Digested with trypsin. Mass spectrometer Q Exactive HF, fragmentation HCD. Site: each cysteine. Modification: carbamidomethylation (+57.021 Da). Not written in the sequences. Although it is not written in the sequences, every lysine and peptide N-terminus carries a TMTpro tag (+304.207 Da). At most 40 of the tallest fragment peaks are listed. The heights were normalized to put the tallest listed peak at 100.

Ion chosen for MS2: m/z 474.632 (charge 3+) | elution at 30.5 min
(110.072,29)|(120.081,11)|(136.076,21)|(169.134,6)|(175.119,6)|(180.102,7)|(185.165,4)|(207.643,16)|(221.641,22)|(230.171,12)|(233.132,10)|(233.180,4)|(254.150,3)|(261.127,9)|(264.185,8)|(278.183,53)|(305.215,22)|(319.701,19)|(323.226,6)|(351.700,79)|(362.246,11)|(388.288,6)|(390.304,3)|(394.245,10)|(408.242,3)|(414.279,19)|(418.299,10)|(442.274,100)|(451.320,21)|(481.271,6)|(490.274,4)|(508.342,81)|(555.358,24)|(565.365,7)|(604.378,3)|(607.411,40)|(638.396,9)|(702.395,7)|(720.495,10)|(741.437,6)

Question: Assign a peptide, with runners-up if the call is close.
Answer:
#1 HLM[Oxidation]IVGK, probability 0.99

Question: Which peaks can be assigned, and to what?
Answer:
110.072,Imm-H
221.641,b1++
233.132,int LM[Oxidation]-CO
261.127,int LM[Oxidation]
278.183,b2++
305.215,cleaved tag
351.700,b3++
408.242,b4++
414.279,a1+
442.274,b1+
451.320,y1+
508.342,y2+
555.358,b2+
607.411,y3+
638.396,b3-CH4SO+
702.395,b3+
720.495,y4+

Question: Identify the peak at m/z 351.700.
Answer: m/z 351.700 is b3++: the first 3 residues (HLM), charge 2+.